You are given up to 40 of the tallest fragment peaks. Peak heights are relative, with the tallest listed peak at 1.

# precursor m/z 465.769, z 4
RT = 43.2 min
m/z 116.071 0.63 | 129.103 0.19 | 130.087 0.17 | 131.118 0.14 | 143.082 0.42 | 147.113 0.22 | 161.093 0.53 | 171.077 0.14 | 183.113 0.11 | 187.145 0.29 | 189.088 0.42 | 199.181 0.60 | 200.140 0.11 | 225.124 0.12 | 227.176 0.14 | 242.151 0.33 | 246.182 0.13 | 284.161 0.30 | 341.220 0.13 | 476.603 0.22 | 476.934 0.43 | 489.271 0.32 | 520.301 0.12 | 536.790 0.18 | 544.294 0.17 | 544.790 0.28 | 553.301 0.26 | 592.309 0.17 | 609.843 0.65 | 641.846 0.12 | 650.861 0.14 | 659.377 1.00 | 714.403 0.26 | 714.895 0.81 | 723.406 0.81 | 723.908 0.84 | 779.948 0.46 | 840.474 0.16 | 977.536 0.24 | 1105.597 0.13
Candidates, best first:
1) STLLQVLQHQRYFVK | near certain
Modifications: none
Formula: C86H138N24O22
Calculated monoisotopic mass: 1859.0418 Da
Bond coverage: 10 of 14
Protein: Tetratricopeptide repeat protein 4 (TTC4, O95801)
Residues: 344-358
Measured neutral mass: 1859.047 Da
Residues the ladder does not order: S1-T2, Q10-F13
Marked peaks:
y1-H2O	129.103
y1-NH3	130.087
y1	147.113
a2	161.093
b2-H2O	171.077
b2	189.088
int(LL-CO)	199.181
int(LL)	227.176
int(LQ)	242.151
y2	246.182
b3-H2O	284.161
int(LQV)	341.220
y7^2	489.271
y12^3	520.301
y8-NH3^2	544.790
y8^2	553.301
y9^2	609.843
y10-NH3^2	650.861
y10^2	659.377
y11-NH3^2	714.895
y11^2	723.406
y11^2 13C	723.908
y12^2	779.948
y6	840.474
y7	977.536
y8	1105.597

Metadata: Organism: Homo sapiens. The protease here was trypsin. Fragmentation was carried out by HCD.